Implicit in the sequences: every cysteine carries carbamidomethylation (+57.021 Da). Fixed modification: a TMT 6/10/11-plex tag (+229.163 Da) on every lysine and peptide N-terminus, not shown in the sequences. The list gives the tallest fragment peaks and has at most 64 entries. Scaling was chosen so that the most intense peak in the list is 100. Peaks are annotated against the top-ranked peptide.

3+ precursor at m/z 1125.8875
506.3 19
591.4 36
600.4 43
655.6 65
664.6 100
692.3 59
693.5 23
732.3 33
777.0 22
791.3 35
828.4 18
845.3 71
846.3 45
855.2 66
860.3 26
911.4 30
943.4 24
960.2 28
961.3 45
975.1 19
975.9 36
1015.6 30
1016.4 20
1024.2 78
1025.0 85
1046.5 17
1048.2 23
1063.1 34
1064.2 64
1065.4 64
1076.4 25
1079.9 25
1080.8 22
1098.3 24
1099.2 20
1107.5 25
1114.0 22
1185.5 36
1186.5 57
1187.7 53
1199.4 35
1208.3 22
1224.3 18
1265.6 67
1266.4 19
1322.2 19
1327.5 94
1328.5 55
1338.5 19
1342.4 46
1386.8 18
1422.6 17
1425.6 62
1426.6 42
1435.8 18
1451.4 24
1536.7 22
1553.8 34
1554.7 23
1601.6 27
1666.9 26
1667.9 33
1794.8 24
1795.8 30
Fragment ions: 732.3: y6; 845.3: y7 +L; 960.2: y8 +D; 1338.5: y11 +NTY; 1425.6: y12 +S; 1553.8: y13 +Q; 1794.8: y15 +QL; 1024.2: y18++ +PGV; 1342.4: y24++; 692.3: b4; 860.3: b6 +PA; 961.3: b7 +T; 1098.3: b8 +H; 1199.4: b9 +T; 600.4: b9++; 1327.5: b10 +Q; 791.3: b13++ +PGV; 855.2: b14++ +Q; 911.4: b15++ +L; 1076.4: b18++ +QSN; 1208.3: b20++ +TY; 1265.6: b21++ +D; 1322.2: b22++ +L; 943.4: b7-H2O or y8-NH3; 975.9: y17++ or b16++; 1079.9: y19-NH3++ or y19-H2O++; 846.3: y7 isotope; 1099.2: b8 isotope; 1328.5: b10 isotope; 1426.6: y12 isotope; 1554.7: y13 isotope; 1795.8: y15 isotope
Top candidate: FEGEPATHTQPGVQLQSNTYDLQESNVR at M+1
ID confidence: 75%
Alternative assignments: FEGEPATHTQPGVQLQ(deam)SNTYDLQESNVR [5%]

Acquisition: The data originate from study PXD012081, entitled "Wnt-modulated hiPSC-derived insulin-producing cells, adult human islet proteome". Material from Homo sapiens was analysed. Experimental condition: run type: fraction series; material: hiPSC-derived pancreatic endocrine cells and adult pancreatic islets (mixed in TMT pool); extract: basic pH reversed-phase peptide fraction. Cleavage enzyme: trypsin. Spectra from Orbitrap Fusion, fragmentation method CID. The fragment scans are low resolution (about ±0.5 m/z).